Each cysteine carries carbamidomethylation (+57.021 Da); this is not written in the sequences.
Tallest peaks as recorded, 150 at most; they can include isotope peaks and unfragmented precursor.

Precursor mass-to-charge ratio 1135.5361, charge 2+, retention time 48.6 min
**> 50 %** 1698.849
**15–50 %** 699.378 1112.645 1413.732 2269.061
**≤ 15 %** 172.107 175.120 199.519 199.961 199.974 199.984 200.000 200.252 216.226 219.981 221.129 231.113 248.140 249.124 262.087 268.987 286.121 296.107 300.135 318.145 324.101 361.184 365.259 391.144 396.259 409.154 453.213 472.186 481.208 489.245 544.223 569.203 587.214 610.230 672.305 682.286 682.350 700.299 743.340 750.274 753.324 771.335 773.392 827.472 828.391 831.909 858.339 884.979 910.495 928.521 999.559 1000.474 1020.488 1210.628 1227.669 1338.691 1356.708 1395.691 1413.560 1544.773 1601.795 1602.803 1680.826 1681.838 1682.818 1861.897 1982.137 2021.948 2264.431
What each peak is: y1 +R = 175.12, y3 +GE = 361.18, y4 +Q = 489.25, y6 +PL = 699.38, y7 +K = 827.47, y8 +T = 928.52, y9 +A = 999.56, y10 +L = 1112.65, y11 +D = 1227.67, y12 +E = 1356.71, y13 +G = 1413.73, y14 +M = 1544.77, y15 +G = 1601.80, y16 +P = 1698.85, y17 +Y = 1861.90, y18 +C = 2021.95, b2 +FT = 249.12, b3 +C = 409.15, y6-NH3 = 682.35, y12-H2O = 1338.69, y16-H2O = 1680.83, b2-H2O = 231.11, b3-H2O = 391.14, a2 = 221.13, internal-TC = 262.09, internal-PGM = 286.12, internal-CY-CO = 296.11, internal-YPG = 318.15, internal-CY = 324.10, internal-PGMGE = 472.19, internal-PGMGED = 587.21, y15 isotope = 1602.80, y16-H2O isotope = 1681.84
Proposed peptide: FTCYPGMGEDLATKPLQGER
Confidence in the match: almost certain
Formula: C98H152N26O32S2
Explained intensity: 85%
Backbone bonds with an ion: 16 of 19
Residues the ladder does not order: F1-T2, P15-L16, G18-E19

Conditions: Cleavage enzyme: trypsin. Instrument: Q Exactive.